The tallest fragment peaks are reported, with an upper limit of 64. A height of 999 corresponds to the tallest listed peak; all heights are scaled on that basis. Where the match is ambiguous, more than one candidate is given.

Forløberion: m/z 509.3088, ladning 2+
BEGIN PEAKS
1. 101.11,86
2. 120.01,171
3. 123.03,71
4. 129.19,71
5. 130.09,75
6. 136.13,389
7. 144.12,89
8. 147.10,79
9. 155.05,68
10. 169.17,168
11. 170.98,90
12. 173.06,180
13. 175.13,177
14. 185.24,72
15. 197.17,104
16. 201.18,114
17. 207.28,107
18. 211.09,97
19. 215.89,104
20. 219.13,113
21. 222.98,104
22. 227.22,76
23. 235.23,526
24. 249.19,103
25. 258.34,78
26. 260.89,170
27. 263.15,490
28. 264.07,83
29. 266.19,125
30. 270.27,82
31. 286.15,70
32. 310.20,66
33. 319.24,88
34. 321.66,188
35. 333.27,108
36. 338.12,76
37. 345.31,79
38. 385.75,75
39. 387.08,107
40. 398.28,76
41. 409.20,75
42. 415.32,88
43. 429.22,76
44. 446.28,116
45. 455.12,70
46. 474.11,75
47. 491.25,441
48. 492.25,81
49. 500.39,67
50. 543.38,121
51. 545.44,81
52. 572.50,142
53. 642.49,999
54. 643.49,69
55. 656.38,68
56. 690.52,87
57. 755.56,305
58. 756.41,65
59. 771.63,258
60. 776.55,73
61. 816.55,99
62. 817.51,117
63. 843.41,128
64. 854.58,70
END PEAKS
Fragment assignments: 175.13 -> y1 +R; 333.27 -> y3 +AS; 446.28 -> y4 +L; 545.44 -> y5 +V; 642.49 -> y6 +P; 321.66 -> y6(2+); 755.56 -> y7 +L; 854.58 -> y8 +V; 263.15 -> b2 +YV; 572.50 -> b5 +LPV; 843.41 -> b8 +LAS; 429.22 -> y4-NH3; 235.23 -> a2; 500.39 -> p-H2O(2+); 643.49 -> y6 iso1
Leading candidate: YVLPVLASR
Estimated confidence: 0.99
Modified residues: none
Explained intensity: 40%
Bonds covered: 7 of 8
Measured neutral mass: 1016.603 Da
Residues the ladder does not order: A7-S8

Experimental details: The sample is from Deinococcus radiodurans R1 = ATCC 13939 = DSM 20539. Proteins were proteolysed with trypsin. Fragment ions were generated by HCD. Fragments were measured at unit resolution, so match them within 0.5 m/z.